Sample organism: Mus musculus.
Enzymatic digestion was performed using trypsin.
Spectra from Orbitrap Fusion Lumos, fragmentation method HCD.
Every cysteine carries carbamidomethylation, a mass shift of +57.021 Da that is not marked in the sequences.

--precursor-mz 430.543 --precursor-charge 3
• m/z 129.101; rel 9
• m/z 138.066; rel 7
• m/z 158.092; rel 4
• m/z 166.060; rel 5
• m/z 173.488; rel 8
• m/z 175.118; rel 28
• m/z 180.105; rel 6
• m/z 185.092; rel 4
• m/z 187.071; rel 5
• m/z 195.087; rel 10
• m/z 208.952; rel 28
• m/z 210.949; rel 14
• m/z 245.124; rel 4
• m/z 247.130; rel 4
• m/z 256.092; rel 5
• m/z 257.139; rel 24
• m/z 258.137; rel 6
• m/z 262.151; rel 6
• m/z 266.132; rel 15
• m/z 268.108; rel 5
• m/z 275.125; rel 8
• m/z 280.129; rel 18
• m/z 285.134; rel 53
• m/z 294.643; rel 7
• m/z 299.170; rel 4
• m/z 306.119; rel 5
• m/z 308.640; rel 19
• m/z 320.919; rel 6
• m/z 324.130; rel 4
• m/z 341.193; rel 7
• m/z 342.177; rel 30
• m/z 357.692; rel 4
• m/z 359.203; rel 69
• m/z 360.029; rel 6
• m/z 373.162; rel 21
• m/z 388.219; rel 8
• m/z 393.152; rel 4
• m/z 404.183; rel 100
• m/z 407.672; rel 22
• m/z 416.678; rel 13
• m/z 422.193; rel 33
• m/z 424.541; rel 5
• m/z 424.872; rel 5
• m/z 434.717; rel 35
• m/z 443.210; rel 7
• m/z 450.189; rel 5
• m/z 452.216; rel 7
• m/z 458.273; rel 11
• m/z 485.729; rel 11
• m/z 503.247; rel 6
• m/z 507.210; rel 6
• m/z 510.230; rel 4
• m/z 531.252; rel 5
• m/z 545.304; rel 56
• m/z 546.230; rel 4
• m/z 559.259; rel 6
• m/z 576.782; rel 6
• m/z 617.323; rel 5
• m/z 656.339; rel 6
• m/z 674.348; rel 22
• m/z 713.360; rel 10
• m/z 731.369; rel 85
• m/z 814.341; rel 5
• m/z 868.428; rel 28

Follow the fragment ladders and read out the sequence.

The 3+ precursor ion, m/z 430.543, has neutral mass 1288.607 Da.

y series, C-terminal residue first, counted from water plus a proton (19.018):
y1 175.118: +156.100 = R
y2 262.151: +87.033 = S
y3 359.203: +97.052 = P
y4 458.273: +99.070 = V
y5 545.304: +87.031 = S
y6 674.348: +129.044 = E
y7 731.369: +57.021 = G
y8 868.428: +137.059 = H
From the last y ion to the whole peptide (MH+): 421.19 = a gap, left open

b series, N-terminal residue first, counted from a proton (1.007):
b2 285.134: +284.127 = tentatively F + H, order unknown
b3 422.193: +137.059 = H

The steps fix [gap 284.127]HHGESVPSR, where a mass stands for residues that they leave open.

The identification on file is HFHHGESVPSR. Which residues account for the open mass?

The gap of 284.127 is HF, calculated 284.127.
Whole peptide: calculated 1288.606 Da, measured 1288.607.

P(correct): 99%
Fragment matches:
158.092	y1-17
175.118	y1
180.105	y3^2+
185.092	int(PS)
187.071	int(GE)
195.087	int(HG)
245.124	y2-17
247.130	int(HH-28)
257.139	a2
262.151	y2
275.125	int(HH)
280.129	b4^2+
285.134	b2
306.119	int(HGE-18)
308.640	b5^2+
324.130	int(HGE)
341.193	y3-18
342.177	y3-17
359.203	y3
373.162	b6^2+
404.183	b3-18
407.672	b7-18^2+
416.678	b7^2+
422.193	b3
424.541	prec-18^3+
424.872	prec-17^3+
434.717	y8^2+
458.273	y4
503.247	y9^2+
545.304	y5
576.782	y10^2+
656.339	y6-18
674.348	y6
713.360	y7-18
731.369	y7
814.341	b7-18
868.428	y8